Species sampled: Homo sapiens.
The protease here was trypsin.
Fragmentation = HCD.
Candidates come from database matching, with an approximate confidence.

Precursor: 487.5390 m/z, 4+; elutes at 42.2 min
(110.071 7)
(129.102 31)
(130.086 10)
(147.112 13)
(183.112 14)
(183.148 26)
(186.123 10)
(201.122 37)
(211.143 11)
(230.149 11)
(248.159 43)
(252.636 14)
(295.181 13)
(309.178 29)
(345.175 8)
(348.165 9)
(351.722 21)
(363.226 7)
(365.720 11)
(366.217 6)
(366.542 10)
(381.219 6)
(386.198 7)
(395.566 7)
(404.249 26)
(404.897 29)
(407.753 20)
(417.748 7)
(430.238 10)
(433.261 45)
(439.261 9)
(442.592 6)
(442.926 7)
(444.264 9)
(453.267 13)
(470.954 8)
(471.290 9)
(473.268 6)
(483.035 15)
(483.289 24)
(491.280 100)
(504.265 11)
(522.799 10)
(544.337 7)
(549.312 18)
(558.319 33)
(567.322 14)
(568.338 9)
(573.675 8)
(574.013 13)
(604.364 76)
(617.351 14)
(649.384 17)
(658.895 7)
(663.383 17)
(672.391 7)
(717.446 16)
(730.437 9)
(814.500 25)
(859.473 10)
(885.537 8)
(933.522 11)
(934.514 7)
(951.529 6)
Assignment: EVHRLIEGKAPIISGVTK
Estimated probability: 0.99
Other candidates: none
Precursor mass error: -2.3 ppm; Matched intensity: 72%
Marked peaks: 491.280 = y5; 604.364 = y6; 248.159 = y2; 201.122 = a2; 558.319 = b10-H2O++; 129.102 = y1-H2O; 309.178 = b5-H2O++; 183.148 = internal-PI-CO; 404.249 = y4; 814.500 = y8; 483.289 = prec-H2O++++ isotope; 407.753 = y8++; 663.383 = b12-H2O++; 717.446 = y7; 483.035 = prec-H2O++++; 567.322 = b10++; 252.636 = b4-H2O++; 617.351 = b5-H2O; 147.112 = y1; 574.013 = y16+++ isotope; 211.143 = internal-PI; 365.720 = b6-H2O++; 230.149 = y2-H2O; 504.265 = b4-H2O; 186.123 = internal-GK; 130.086 = y1-NH3; 430.238 = b7-H2O++; 522.799 = b9-H2O++; 859.473 = b7-H2O; 730.437 = b6-H2O; 348.165 = b3-H2O; 345.175 = internal-SGVT; 885.537 = y9; 573.675 = y16+++; 110.071 = Imm-H; 672.391 = b12++; 934.514 = b8; 386.198 = internal-EGKA; 473.268 = y5-H2O